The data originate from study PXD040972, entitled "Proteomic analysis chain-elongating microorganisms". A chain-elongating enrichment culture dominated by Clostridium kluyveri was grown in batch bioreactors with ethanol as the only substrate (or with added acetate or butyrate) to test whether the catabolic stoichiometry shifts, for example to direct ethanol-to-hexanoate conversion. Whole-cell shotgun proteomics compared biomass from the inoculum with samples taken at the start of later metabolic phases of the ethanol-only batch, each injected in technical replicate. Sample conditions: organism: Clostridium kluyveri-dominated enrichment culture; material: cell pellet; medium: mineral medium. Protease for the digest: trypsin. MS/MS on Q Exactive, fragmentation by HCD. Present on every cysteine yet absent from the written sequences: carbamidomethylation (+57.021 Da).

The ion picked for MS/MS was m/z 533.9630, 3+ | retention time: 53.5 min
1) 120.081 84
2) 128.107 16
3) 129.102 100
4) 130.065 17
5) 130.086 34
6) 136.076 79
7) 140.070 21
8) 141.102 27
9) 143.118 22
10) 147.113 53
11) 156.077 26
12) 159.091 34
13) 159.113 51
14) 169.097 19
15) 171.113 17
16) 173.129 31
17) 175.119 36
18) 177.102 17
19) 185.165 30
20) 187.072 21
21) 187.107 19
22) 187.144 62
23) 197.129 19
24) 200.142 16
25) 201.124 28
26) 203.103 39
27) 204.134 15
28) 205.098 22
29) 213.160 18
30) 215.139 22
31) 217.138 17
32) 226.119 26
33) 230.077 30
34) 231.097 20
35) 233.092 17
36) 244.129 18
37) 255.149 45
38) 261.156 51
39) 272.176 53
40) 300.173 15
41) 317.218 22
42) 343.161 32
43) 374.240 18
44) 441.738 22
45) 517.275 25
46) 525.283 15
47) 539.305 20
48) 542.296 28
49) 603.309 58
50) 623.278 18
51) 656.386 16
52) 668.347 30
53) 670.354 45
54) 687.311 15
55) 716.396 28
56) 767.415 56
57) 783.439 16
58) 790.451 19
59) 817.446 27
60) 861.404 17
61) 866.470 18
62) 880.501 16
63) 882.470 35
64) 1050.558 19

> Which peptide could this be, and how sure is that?
KALNDAGLTINDINK [99%]

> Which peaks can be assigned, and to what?
  129.102 y1-H2O
  130.086 y1-NH3
  147.113 y1
  200.142 b2
  244.129 y2-NH3
  261.156 y2
  343.161 internal LND
  374.240 y3
  542.296 b5
  603.309 y5
  670.354 b7
  716.396 y6
  783.439 b8
  817.446 y7
  866.470 b9-H2O

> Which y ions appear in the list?
y1, y2, y3, y5, y6 and y7.

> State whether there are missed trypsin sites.
1, namely after K1.